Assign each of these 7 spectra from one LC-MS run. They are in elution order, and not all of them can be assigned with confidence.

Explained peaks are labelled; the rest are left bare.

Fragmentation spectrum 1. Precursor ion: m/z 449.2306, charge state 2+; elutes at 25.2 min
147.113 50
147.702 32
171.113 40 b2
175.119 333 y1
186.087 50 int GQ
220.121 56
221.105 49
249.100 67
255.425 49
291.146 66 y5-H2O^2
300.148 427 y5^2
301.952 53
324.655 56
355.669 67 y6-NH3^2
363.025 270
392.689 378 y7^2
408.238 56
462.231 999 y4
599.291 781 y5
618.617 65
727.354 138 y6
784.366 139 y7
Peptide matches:
1. LGQHSAER, probability 0.99
Error: +0.2 ppm; Explained intensity: 81%; Specificity: one end was not made by the enzyme; Order not shown by the fragments: S5-E7

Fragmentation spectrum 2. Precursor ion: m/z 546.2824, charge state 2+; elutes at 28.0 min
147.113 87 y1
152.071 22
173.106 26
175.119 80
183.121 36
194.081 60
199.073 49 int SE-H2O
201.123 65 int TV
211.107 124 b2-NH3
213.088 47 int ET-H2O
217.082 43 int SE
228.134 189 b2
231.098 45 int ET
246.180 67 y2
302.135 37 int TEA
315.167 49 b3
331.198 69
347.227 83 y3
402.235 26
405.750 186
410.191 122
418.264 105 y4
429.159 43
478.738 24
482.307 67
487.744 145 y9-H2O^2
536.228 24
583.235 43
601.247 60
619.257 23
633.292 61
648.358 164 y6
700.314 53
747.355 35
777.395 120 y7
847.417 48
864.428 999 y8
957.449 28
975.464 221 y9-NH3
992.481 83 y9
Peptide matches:
1. VQSETEATVK, probability 0.99
Error: -0.3 ppm; Explained intensity: 71%; Specificity: one end was not made by the enzyme; Order not shown by the fragments: T5-E6

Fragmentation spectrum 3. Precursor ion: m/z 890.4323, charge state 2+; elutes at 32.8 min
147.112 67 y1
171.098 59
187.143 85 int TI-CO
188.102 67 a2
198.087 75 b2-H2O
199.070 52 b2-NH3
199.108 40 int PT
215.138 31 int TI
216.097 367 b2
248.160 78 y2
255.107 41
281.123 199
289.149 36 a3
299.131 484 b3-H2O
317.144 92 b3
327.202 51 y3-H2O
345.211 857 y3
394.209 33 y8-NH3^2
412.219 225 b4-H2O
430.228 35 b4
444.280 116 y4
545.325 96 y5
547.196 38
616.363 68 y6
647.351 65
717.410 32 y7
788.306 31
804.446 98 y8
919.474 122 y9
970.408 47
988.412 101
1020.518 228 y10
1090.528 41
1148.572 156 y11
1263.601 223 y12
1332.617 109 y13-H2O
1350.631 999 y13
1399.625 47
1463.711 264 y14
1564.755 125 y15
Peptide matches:
1. NTTISDQTDSTATVPTK, probability 0.99
Error: -1.9 ppm; Explained intensity: 89%; Specificity: one end was not made by the enzyme; Order not shown by the fragments: N1-T2

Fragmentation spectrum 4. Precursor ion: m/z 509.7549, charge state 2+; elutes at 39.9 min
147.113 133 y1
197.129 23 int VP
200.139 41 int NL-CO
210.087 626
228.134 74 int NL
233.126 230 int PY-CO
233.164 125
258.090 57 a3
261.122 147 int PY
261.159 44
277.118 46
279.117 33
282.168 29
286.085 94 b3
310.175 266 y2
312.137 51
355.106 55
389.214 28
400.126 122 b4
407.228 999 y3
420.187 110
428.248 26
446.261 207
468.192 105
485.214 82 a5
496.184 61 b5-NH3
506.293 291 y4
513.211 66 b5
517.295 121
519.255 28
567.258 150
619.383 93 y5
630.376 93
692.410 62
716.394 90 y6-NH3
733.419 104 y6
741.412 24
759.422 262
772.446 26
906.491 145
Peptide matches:
1. D(-h2o)GMNLVPYK, probability 0.85
2. anything else, probability 0.15
Error: -0.1 ppm; Explained intensity: 55%; Order not shown by the fragments: D1-M3

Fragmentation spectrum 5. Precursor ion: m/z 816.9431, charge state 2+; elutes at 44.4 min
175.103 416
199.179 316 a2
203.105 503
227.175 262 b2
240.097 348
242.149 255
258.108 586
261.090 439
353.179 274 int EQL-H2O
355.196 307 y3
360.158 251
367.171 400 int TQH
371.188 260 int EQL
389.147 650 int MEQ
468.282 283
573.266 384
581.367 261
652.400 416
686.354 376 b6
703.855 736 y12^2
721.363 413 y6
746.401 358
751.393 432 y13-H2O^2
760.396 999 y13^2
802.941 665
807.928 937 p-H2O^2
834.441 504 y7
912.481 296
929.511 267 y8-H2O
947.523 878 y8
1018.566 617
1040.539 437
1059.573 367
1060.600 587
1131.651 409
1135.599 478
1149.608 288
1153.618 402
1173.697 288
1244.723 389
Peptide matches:
1. LLAMEQLLTQHPE(-h2o)K, probability 0.30
2. anything else, probability 0.70

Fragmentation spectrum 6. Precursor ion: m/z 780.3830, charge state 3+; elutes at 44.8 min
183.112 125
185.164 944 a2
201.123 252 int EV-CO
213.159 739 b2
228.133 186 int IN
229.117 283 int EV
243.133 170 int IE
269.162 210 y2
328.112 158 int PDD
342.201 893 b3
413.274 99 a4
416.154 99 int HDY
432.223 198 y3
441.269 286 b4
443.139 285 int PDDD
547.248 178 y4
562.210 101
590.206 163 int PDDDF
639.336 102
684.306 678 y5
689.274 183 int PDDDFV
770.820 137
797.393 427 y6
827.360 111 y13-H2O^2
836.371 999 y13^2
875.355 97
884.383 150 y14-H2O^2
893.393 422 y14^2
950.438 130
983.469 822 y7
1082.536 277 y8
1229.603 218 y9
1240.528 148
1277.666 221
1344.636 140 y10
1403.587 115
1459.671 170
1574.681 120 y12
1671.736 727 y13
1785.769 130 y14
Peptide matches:
1. VIEVINPDDDFVWIHDYHL, probability 0.99
Error: +0.1 ppm; Explained intensity: 89%; Specificity: one end was not made by the enzyme; Order not shown by the fragments: V1-I2, H18-L19

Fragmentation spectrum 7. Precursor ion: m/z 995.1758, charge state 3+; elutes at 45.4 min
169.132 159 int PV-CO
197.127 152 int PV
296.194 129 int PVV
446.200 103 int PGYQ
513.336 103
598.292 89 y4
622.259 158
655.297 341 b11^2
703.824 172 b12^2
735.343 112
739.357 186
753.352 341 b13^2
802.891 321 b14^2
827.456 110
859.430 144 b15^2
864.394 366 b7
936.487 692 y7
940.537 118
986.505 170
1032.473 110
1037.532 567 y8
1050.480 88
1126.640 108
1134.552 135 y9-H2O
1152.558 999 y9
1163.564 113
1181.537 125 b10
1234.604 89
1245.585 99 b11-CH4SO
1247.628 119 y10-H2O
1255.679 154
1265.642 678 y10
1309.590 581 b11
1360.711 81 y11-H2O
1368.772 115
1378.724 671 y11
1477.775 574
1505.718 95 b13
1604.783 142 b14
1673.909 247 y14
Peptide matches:
1. INEM(ox)FGRPGYQPVVLIDTPLQFFER at M+1, probability 0.90
Explained intensity: 77%; Order not shown by the fragments: I1-R7, P8-Y10, P19-Q21, F22-R25

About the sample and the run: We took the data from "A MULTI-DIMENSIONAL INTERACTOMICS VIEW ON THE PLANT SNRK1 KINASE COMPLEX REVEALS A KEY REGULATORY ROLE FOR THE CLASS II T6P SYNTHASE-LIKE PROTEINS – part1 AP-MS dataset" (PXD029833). The biological source of the sample is Arabidopsis thaliana. The proteins had been digested by trypsin.